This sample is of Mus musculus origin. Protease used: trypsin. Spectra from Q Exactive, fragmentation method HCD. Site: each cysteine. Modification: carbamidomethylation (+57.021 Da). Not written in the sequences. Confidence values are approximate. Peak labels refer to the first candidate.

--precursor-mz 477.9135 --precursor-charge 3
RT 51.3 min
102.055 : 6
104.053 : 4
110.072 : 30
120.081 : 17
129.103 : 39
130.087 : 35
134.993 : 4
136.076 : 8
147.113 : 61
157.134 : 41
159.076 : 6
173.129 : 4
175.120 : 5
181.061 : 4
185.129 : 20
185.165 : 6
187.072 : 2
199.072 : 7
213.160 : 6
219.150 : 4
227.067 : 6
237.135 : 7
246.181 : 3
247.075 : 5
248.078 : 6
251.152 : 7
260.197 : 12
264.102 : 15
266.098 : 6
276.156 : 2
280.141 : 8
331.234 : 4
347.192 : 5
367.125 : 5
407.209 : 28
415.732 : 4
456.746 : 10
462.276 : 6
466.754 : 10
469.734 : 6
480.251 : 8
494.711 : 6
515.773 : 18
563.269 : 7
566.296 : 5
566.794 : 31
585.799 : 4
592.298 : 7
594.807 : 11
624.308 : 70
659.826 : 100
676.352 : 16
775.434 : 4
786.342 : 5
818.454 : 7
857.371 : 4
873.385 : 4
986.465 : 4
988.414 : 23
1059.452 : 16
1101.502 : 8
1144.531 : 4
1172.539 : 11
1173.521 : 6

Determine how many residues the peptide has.
It contains 13 residues.

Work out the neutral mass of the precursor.
First m/z − 1.00728, then × 3: 1430.719 Da.

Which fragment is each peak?
147.113 y1
260.197 y2
331.234 y3
462.276 y4
466.754 y8^2+
566.794 y10^2+
624.308 y11^2+
659.826 y12^2+
185.129 b2
1101.502 b10
1172.539 b11
129.103 y1-18
130.087 y1-17
157.134 a2
159.076 internal-AD-28
187.072 internal-AD
102.055 E immonium
104.053 M immonium

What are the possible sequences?
IADAEQRGEMAIK
P(correct): 0.95
Competing matches: -

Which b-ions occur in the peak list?
b2, b10 and b11.

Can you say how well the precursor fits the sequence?
Computed m/z 477.9135, giving -0.1 ppm error.